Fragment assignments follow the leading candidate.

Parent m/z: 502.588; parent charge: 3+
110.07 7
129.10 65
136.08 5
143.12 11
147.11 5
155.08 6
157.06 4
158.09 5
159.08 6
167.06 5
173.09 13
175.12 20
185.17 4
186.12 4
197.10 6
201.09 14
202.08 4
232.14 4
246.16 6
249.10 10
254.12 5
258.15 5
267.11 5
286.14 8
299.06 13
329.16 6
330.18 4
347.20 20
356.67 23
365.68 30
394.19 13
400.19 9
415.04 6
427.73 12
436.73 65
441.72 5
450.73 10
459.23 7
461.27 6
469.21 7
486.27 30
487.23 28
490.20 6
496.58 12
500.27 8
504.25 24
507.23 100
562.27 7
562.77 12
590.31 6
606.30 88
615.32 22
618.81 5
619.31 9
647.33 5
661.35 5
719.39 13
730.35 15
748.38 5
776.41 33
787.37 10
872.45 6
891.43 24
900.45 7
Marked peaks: 155.08 [int(TA-H2O)], 158.09 [y1-NH3+], 159.08 [int(AS)], 173.09 [int(TA)], 175.12 [y1+], 197.10 [b2-NH3+], 246.16 [y2+], 254.12 [y4++], 286.14 [int(DGL)], 329.16 [b3+], 330.18 [y3-NH3+], 347.20 [y3+], 356.67 [b7-H2O++], 365.68 [b7++], 394.19 [b8++], 400.19 [b4+], 441.72 [b9-H2O++], 450.73 [b9++], 459.23 [a5+], 469.21 [b5-H2O+], 487.23 [b5+], 490.20 [y4-NH3+], 496.58 [parent-H2O+++], 500.27 [b10++], 507.23 [y4+], 606.30 [y5+], 615.32 [b6+], 719.39 [y6+], 730.35 [b7+], 776.41 [y7+], 787.37 [b8+], 872.45 [a9+], 891.43 [y8+], 900.45 [b9+]
Top candidate: GRDASKDGLVC(cam)TAR
Certainty: secure
Modifications: carbamidomethylation on C11
Formula: C59H104N22O22S
Share of listed intensity explained: 61%
Source protein: Delta(24)-sterol reductase (DIM, Q39085)
Organism: Arabidopsis thaliana
Order not fixed by the main ion series: G1-D3

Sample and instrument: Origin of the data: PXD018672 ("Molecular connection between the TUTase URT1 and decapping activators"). The sample material stems from Arabidopsis thaliana.